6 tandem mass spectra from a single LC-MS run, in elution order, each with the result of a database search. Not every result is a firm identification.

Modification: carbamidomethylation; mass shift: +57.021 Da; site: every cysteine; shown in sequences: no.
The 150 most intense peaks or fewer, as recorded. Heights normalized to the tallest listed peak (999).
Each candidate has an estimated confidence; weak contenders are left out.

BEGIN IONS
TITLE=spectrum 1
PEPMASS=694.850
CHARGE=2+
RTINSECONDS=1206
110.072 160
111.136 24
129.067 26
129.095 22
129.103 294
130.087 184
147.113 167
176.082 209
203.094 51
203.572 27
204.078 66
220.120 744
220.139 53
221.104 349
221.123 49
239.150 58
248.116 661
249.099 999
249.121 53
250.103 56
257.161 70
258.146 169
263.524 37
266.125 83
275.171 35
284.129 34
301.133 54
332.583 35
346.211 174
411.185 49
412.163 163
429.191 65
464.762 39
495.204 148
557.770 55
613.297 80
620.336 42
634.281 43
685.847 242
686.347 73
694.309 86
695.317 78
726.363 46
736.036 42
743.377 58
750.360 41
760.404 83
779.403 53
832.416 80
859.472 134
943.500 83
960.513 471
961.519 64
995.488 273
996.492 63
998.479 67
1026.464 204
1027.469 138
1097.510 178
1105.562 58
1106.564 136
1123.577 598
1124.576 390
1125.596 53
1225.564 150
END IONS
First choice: QHYTVREEAQK (confidence 0.99)
Formula: C59H93N19O20
Theoretical neutral mass: 1387.6844 Da
Stretches of unproven order: Q1-H2, R6-E8
Matched peaks: b2-NH3 249.099, b2-H2O 248.116, y9 1123.577, y8 960.513, y9 13C 1124.576, y1-H2O 129.103, precursor-H2O²⁺ 685.847, b8-NH3 1026.464, y1-NH3 130.087, b9-NH3 1097.510, y3 346.211, y2-NH3 258.146, y1 147.113, b3-NH3 412.163, immonium H 110.072, b10-NH3 1225.564, b8-NH3 13C 1027.469, y9-NH3 1106.564, y7 859.472, y6 760.404, y8-NH3 943.500, b2 266.125, b10-NH3²⁺ 613.297, precursor-H2O²⁺ 13C 686.347, y2-H2O 257.161, b3 429.191, y8 13C 961.519, y6-NH3 743.377, y9-H2O 1105.562, b2-NH3 13C 250.103, b9²⁺ 557.770, int(HY) 301.133, b2-H2O 13C 249.121, b3-H2O 411.185, y2 275.171

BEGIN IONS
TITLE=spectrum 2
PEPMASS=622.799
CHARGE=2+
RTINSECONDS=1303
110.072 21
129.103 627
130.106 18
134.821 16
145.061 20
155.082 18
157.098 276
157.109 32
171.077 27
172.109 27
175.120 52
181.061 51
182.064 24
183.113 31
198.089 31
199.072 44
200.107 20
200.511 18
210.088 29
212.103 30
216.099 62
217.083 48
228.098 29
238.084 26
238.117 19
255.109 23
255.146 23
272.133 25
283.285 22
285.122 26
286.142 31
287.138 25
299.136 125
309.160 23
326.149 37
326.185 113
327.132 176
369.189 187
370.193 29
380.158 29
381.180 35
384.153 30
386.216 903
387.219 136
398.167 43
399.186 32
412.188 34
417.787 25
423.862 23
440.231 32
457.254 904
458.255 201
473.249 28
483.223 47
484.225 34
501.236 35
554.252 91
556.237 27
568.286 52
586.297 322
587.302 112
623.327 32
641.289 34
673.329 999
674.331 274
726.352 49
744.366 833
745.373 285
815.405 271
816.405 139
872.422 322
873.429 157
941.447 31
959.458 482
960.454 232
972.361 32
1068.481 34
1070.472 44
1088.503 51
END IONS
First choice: GVESGAASEAPGGR (confidence 0.99)
Formula: C49H81N17O21
Theoretical neutral mass: 1243.5793 Da
Stretches of unproven order: G1-V2, P11-G13
Matched peaks: y7 673.329, y5 457.254, y4 386.216, y8 744.366, a2 129.103, y11 959.458, y6 586.297, y10 872.422, y8 13C 745.373, b2 157.098, y7 13C 674.331, y9 815.405, y11 13C 960.454, y5 13C 458.255, y4-NH3 369.189, y10 13C 873.429, y9 13C 816.405, y4 13C 387.219, y6 13C 587.302, int(SGA) 216.099, y6-H2O 568.286, y1 175.120, y12 1088.503, y8-H2O 726.352, int(ES) 217.083, b6-H2O 483.223, b13 1070.472, int(ES-H2O) 199.072, b6 501.236, b8-H2O 641.289, b5-H2O 412.188, y1-H2O 157.109, y5-NH3 440.231, int(SGA-H2O) 198.089, y11-H2O 941.447, b3 286.142, int(PGG) 212.103, y4-NH3 13C 370.193, y3-NH3 272.133, int(SGAA) 287.138, int(SG) 145.061, a2 13C 130.106, int(PG) 155.082

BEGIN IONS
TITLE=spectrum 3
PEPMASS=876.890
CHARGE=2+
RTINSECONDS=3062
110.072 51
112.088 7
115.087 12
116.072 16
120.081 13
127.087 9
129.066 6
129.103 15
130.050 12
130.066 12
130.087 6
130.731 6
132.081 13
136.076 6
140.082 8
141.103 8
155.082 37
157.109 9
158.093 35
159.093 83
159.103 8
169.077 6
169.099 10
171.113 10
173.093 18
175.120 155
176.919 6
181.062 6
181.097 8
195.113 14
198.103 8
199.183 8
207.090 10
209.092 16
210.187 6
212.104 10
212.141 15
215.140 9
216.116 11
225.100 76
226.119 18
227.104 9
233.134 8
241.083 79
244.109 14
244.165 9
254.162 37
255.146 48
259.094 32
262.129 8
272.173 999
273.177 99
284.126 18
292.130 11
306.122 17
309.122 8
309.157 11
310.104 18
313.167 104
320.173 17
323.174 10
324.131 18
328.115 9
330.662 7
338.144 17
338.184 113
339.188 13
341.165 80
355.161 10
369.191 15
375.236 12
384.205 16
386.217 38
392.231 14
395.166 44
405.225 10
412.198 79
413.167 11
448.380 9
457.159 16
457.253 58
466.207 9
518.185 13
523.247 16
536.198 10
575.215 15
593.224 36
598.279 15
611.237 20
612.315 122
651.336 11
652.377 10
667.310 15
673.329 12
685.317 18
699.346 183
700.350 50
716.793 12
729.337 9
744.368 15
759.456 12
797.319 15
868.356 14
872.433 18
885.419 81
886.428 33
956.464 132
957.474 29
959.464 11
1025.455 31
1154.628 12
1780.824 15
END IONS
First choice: [-17.0265]-QSEEPGWAWSPQDPR (confidence 0.99)
Formula: C78H105N21O26
Theoretical neutral mass: 1751.7540 Da
Stretches of unproven order: Q1-E3, P5-G6, P11-D13
Matched peaks: y2 272.173, y6 699.346, y1 175.120, y8 956.464, y5 612.315, y2 13C 273.177, immonium W 159.093, y7 885.419, int(PGW) 341.165, int(EE-H2O) 241.083, int(PGWA) 412.198, y6 13C 700.350, y2-NH3 255.146, int(PG) 155.082, y2-H2O 254.162, b6-H2O 593.224, y1-NH3 158.093, y7 13C 886.428, int(EE) 259.094, y8 13C 957.474, b6 611.237, b3-H2O 310.104, int(EPG) 284.126, int(PGWAWS) 685.317, int(PQ) 226.119, b4 457.159, int(EP-H2O) 209.092, y3-H2O 369.191, b7 797.319, int(PGWAW) 598.279, int(GW) 244.109, b8 868.356, int(EEPG) 413.167, int(GW-CO) 216.116, b5-H2O 536.198, y1-H2O 157.109, b3 328.115, int(EP) 227.104, int(PG-CO) 127.087, immonium R-NH3 112.088, b2-H2O 181.062

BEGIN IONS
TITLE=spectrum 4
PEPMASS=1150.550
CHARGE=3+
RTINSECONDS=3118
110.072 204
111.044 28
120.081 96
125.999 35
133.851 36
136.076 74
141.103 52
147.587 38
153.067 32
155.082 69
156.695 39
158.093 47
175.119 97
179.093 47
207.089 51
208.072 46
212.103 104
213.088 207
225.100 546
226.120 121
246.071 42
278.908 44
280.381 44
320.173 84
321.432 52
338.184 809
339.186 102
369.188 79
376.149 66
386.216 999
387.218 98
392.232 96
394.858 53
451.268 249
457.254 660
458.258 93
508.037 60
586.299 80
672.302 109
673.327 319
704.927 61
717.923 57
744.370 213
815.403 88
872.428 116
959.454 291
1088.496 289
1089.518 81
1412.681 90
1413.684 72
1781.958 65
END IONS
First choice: SHLLPPNSFEGAEEEAVQTPAGVESGAASEAPGGR as its M+1 isotope (confidence 0.80); none of these (confidence 0.20)
Matched peaks: y4 386.216, b3 338.184, y5 457.254, b2 225.100, y7 673.327, y11 959.454, y12 1088.496, b4 451.268, y8 744.370, immonium H 110.072, int(PAG) 226.120, y10 872.428, int(PPNSFE) 672.302, int(PN) 212.103, b3 13C 339.186, y4 13C 387.218, y1 175.119, immonium F 120.081, y5 13C 458.258, y16 1412.681, y9 815.403, b3-H2O 320.173, y6 586.299, y4-NH3 369.188, y16 13C 1413.684, int(PG) 155.082, b2-H2O 207.089, y1-NH3 158.093

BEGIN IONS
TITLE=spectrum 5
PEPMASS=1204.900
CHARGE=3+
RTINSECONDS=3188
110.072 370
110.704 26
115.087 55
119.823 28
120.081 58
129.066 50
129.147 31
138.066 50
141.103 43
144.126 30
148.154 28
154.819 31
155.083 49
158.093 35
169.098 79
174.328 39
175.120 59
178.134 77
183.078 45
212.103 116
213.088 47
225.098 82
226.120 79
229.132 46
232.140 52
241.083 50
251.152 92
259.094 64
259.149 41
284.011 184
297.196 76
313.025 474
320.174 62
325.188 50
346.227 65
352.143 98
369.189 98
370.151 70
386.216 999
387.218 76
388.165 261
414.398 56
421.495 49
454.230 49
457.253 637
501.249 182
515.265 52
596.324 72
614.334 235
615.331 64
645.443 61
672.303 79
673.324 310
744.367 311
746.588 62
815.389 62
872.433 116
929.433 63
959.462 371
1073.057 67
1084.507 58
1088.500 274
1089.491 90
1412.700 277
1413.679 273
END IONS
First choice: YSHLLPPNSFEGAEEEAVQ[+0.9840]TPAGVESGAASEAPGGR (confidence 0.65); YSHLLPPNSFEGAEEEAVQTPAGVESGAASEAPGGR as its M+1 isotope (confidence 0.20); YSHLLPPN[+0.9840]SFEGAEEEAVQTPAGVESGAASEAPGGR (confidence 0.05)
Matched peaks (best match): y4 386.216, y5 457.253, y11 959.462, immonium H 110.072, y8 744.367, y7 673.324, y16 1412.700, y12 1088.500, b13 1413.679, b3 388.165, b5 614.334, b4 501.249, int(PN) 212.103, y10 872.433, y4-NH3 369.189, int(HL) 251.152, int(SH) 225.098, int(PPNSFE) 672.303, int(PAG) 226.120, int(PA) 169.098, y4 13C 387.218, b5-H2O 596.324, b3-H2O 370.151, int(EE) 259.094, y9 815.389, y1 175.120, immonium F 120.081, y2 232.140, int(EE-H2O) 241.083, int(PAGV) 325.188, int(GA) 129.066, int(PG) 155.083, int(PAGVE) 454.230, y5²⁺ 229.132, int(PA-CO) 141.103, y1-NH3 158.093

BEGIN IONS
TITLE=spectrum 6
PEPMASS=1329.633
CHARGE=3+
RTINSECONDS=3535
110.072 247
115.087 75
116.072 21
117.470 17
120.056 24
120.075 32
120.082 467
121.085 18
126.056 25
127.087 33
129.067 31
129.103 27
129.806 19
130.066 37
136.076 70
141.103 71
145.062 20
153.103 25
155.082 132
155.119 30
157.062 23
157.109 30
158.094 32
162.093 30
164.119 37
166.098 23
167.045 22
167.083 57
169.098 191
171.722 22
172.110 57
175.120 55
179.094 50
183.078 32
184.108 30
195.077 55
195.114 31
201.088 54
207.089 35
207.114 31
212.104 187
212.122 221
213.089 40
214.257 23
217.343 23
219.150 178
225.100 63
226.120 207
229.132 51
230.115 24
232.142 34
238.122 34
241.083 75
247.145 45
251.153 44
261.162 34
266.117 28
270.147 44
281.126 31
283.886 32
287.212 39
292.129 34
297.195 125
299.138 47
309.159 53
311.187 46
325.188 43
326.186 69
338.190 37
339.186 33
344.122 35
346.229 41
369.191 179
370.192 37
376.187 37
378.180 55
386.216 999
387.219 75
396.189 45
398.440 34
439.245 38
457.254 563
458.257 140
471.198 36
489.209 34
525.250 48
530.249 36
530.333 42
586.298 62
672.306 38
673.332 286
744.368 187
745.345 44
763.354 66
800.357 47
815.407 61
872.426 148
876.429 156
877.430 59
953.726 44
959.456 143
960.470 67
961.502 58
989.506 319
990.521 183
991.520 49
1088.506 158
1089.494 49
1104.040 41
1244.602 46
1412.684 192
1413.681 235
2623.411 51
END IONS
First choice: FVEYSHLLPPNSFEGAEEEAVQTPAGVESGAASEAPGGR (confidence 0.90)
Formula: C174H260N46O62
Theoretical neutral mass: 3985.8606 Da
Stretches of unproven order: F1-V2, Y4-H6, P9-T23, P24-A25, G26-V27, P36-G37
Matched peaks: y4 386.216, y5 457.254, immonium F 120.082, b8 989.506, y7 673.332, immonium H 110.072, y16 13C 1413.681, int(PAG) 226.120, y16 1412.684, int(PA) 169.098, y8 744.368, int(PN) 212.104, y4-NH3 369.191, a2 219.150, y12 1088.506, b7 876.429, y10 872.426, y11 959.456, y5 13C 458.257, int(PG) 155.082, y4 13C 387.219, int(PA-CO) 141.103, immonium Y 136.076, b6 763.354, int(SH) 225.100, y6 586.298, y9 815.407, b7 13C 877.430, y1 175.120, int(AE) 201.088, int(PPN) 309.159, y5²⁺ 229.132, int(PNS) 299.138, y14 1244.602, b2 247.145, int(PPNS) 396.189, b6-H2O 745.345, int(TPA) 270.147, int(HL) 251.153, int(PAGV) 325.188, int(PPNSFE) 672.306, y4-NH3 13C 370.192, b3 376.187, int(SH-H2O) 207.089, y2 232.142, int(PG-CO) 127.087, y1-NH3 158.094, int(AE-H2O) 183.078, int(GA) 129.067, int(PP) 195.114, int(PNS-H2O) 281.126, int(PN-CO) 184.108, y1-H2O 157.109, int(QT) 230.115, int(SG) 145.062, immonium F 13C 121.085

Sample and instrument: The sample derives from Homo sapiens. Precursors were fragmented using HCD.